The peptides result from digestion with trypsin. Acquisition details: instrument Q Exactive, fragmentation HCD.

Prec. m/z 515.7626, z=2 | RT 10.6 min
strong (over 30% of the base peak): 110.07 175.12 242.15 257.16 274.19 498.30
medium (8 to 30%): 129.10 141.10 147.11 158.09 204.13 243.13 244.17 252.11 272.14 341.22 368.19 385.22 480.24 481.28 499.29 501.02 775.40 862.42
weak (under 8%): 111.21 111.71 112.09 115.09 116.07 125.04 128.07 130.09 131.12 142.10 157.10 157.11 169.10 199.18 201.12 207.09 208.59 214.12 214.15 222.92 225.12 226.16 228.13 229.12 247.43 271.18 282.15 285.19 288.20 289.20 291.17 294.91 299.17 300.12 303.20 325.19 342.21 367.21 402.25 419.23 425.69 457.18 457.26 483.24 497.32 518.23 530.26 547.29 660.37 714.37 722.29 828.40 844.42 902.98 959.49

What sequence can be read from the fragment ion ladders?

The neutral mass is 1029.511 Da for the 2+ precursor at m/z 515.7626.

The y-ion series, read from the C-terminus, with a start of 19.018 (water plus a proton):
y1 147.11: +128.09 = K
y2 204.13: +57.02 = G
y3 291.17: +87.04 = S
y4 419.23: +128.06 = Q
y5 547.29: +128.06 = Q
y6 660.37: +113.08 = L/I
y7 775.40: +115.03 = D
y8 862.42: +87.02 = S
y9 959.49: +97.07 = P
Delta (MH+ - last y): 71.03 = A

matched_peptide = APSDLQQSGK; calculated_mass = 1029.509 Da. Telling L from I takes more than these masses.

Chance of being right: 99%
Peak identities: 129.10 [y(1)-H2O], 130.09 [y(1)-NH3], 141.10 [a(2)], 147.11 [y(1)], 169.10 [b(2)], 204.13 [y(2)], 228.13 [a(3)], 291.17 [y(3)], 419.23 [y(4)], 480.24 [y(9)(2+)], 530.26 [y(5)-NH3], 547.29 [y(5)], 660.37 [y(6)], 775.40 [y(7)], 844.42 [y(8)-H2O], 862.42 [y(8)], 959.49 [y(9)]